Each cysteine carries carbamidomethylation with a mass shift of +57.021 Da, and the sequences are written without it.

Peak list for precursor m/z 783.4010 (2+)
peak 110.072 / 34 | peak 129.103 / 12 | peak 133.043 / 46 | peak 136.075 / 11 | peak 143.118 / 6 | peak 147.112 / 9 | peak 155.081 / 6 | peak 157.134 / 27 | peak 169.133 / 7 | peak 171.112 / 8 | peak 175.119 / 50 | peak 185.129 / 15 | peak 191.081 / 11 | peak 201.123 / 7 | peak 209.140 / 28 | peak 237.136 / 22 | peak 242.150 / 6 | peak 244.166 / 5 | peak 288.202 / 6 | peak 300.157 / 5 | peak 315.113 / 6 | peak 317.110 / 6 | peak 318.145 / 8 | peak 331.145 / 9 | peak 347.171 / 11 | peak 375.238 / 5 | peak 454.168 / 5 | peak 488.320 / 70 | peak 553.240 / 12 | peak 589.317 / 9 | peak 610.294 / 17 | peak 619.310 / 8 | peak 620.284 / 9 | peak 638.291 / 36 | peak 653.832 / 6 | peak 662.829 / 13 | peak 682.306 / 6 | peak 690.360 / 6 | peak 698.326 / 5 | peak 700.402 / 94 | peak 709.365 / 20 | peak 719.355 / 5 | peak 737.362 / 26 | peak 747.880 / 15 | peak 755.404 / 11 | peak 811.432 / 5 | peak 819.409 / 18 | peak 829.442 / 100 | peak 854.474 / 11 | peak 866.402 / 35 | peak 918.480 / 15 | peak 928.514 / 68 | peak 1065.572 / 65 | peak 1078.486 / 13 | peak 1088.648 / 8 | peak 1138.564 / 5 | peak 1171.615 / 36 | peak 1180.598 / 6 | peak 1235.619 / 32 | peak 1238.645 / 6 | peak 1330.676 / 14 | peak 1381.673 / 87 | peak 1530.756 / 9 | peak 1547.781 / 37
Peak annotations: y1 +R at 175.119 | y2 +I at 288.202 | y3 +S at 375.238 | y4 +L at 488.320 | y6 +PD at 700.402 | y7 +E at 829.442 | y8 +V at 928.514 | y9 +H at 1065.572 | y10 +D at 1180.598 | y11^2 +G at 619.310 | y12^2 +S at 662.829 | y13 +G at 1381.673 | y14^2 +L at 747.880 | b2 +AL at 185.129 | b3 +G at 242.150 | b7 at 638.291 | b8 +V at 737.362 | b9 +E at 866.402 | b11 +PD at 1078.486 | y7-H2O at 811.432 | y12-H2O^2 at 653.832 | b7-H2O at 620.284 | b8-H2O at 719.355 | a2 at 157.134 | a7 at 610.294 | a8 at 709.365 | int(LG-CO) at 143.118 | int(LG) at 171.112 | int(LS) at 201.123 | int(HV-CO) at 209.140 | int(HV) at 237.136 | int(GSGD) at 317.110 | imm(H) at 110.072
Ranking:
1) ALGSGDHVEPDLSIR, probability 99%
PTMs: none
Chemical formula: C66H108N20O24
Calculated monoisotopic mass: 1564.7845 Da
Explained intensity: 70%
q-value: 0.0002
Protein match: PP2C-family Ser/Thr phosphatase (pstP1, A0ABY3Z268)
Protein positions: 174-188
Measured neutral mass: 1564.787 Da
Order not fixed by the main ion series: P10-D11

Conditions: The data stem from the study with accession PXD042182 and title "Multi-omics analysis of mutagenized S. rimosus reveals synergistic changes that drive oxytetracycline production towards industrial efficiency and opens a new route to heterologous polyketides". The specimen is from Streptomyces rimosus subsp. rimosus. Experimental condition: material: cells. Proteolysis: trypsin. MS used: Q Exactive HF. The peak lists were processed by MaxQuant, which moves fragments of known charge to their 1+ m/z.